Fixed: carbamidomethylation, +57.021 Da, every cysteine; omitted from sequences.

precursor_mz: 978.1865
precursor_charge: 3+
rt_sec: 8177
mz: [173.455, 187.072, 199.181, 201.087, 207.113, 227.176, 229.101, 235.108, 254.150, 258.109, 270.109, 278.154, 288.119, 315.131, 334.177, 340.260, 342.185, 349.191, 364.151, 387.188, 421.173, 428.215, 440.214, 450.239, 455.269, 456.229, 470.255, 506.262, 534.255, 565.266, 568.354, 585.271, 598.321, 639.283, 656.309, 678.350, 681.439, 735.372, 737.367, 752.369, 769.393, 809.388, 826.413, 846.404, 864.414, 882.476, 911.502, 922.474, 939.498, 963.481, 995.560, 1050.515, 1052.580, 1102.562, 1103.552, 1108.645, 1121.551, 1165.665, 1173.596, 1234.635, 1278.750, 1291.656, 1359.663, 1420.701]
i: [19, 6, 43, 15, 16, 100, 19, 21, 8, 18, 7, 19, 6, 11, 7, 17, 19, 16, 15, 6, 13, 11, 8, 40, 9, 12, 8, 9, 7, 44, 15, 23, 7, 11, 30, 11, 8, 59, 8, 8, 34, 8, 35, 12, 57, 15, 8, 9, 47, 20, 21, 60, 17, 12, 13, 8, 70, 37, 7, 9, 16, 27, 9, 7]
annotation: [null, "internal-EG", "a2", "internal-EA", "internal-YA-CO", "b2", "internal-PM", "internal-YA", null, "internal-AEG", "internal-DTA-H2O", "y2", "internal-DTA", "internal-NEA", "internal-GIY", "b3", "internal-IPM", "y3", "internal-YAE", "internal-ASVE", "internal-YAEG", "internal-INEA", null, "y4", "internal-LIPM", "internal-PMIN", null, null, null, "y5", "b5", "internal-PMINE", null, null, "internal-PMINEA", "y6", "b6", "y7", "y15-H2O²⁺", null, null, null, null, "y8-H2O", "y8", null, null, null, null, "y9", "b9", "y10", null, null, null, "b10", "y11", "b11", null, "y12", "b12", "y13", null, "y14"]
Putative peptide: ILIPMINEAIGIYAEGIASVEGIDTAMK, 0.99
PTMs: none | Elemental formula: C131H218N30O41S2 | Calculated mass: 2931.5337 Da | Error: +1.3 ppm | Intensity explained: 77% | Bonds covered: 21 of 27 | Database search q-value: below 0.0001 | Order not shown by the fragments: P4-M5, N7-A9, Y13-A14, M27-K28

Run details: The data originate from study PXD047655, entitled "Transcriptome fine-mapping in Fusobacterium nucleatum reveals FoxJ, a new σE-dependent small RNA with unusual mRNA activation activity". The sample originates from Fusobacterium nucleatum subsp. nucleatum ATCC 23726. Sample details: strain: ATCC 23726; material: cells; genome: NZ_CP028109.1. The proteins had been digested by trypsin. Fragment spectra were generated by HCD and measured on Orbitrap Fusion.